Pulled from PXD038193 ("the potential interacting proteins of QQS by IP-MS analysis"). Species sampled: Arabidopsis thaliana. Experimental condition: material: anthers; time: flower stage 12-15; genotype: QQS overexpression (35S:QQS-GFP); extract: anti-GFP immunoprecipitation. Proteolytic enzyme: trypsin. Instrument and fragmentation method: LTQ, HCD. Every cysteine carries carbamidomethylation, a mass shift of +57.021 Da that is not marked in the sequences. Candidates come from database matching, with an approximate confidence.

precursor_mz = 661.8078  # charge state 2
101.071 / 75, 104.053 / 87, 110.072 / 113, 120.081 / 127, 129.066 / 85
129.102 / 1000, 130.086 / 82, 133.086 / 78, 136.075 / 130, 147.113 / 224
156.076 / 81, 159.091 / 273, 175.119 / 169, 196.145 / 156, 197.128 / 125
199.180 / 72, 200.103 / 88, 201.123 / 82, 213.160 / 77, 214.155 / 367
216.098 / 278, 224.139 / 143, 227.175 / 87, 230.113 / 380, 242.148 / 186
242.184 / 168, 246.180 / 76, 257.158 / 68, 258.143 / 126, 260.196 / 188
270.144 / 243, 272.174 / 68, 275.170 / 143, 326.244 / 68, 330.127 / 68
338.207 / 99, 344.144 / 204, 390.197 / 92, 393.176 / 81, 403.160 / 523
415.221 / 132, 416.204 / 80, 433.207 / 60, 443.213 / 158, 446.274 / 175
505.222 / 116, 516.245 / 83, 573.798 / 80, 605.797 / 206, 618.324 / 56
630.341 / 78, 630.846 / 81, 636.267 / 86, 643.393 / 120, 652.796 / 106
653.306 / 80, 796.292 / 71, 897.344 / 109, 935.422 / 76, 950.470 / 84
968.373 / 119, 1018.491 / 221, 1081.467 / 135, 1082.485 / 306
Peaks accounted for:
ion	m/z
y1 +K	147.113
y2 +Q	275.170
y3 +D	390.197
y4 +N[+0.9840]	505.222
y5 +M	636.267
y6 +C	796.292
y7 +T	897.344
y8 +A	968.373
y9 +I	1081.467
b2 +QI	242.148
y1-H2O	129.102
y1-NH3	130.086
y2-H2O	257.158
y2-NH3	258.143
b2-H2O	224.139
b3-NH3	338.207
a1	101.071
a2	214.155
parent-H2O^2	652.796
imm(M)	104.053
Top hit: QIIATCMN[+0.9840]DQK [99%]
Formula: C53H91N15O20S2
Share of listed intensity explained: 36%
Bonds covered: 9 of 10
Protein: Elongation factor 2 (LOS1, Q9ASR1)
Residues: 281-291
Taxon: Arabidopsis thaliana
Measured neutral mass: 1321.601 Da
Residues whose order the peaks leave open: Q1-I2